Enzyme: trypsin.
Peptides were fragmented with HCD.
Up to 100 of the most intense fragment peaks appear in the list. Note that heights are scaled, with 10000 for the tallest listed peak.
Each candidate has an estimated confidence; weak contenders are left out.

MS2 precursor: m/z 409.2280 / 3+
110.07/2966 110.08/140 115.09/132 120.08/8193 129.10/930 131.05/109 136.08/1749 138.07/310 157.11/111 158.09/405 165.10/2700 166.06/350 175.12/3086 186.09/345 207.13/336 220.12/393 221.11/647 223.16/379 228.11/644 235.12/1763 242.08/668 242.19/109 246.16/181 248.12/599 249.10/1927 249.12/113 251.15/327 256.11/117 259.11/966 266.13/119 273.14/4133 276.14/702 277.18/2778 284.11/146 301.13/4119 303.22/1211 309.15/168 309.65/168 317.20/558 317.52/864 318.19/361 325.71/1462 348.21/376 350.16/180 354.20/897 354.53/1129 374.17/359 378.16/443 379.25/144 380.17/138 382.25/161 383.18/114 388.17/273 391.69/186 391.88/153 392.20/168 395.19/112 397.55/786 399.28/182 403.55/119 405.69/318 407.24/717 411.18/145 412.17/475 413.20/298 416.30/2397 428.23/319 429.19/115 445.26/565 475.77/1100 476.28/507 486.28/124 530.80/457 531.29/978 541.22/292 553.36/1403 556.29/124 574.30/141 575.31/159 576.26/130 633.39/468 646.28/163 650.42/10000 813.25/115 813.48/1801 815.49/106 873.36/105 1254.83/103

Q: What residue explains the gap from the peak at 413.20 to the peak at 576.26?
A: That is a gap of 163.06, so it matches tyrosine (Y) (residue mass 163.06).

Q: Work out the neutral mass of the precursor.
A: The value is 1224.662 Da, the product of (m/z − 1.00728) and 3.

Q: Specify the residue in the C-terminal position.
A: Arginine [R].

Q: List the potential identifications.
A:
  FQHYPHIKR | very strong, 99%

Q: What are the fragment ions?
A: Imm-H (110.07); Imm-F (120.08); Imm-Y (136.08); y1-H2O (157.11); y1-NH3 (158.09); y1 (175.12); internal PH-CO (207.13); internal HI-CO (223.16); internal PH (235.12); internal IK (242.19); internal HI (251.15); b2-NH3 (259.11); internal QH (266.13); internal HY-CO (273.14); b2 (276.14); y4++ (277.18); internal HY (301.13); y2 (303.22); y5-NH3++ (317.20); y7+++ (317.52); y5++ (325.71); internal PHI (348.21); internal HIK (379.25); b3-H2O (395.19); y3-NH3 (399.28); parent-NH3+++ (403.55); b6++ (405.69); y6++ (407.24); b3 (413.20); y3 (416.30); y7++ (475.77); y8-NH3++ (531.29); y4 (553.36); b4 (576.26); y5-NH3 (633.39); y5 (650.42); y6 (813.48)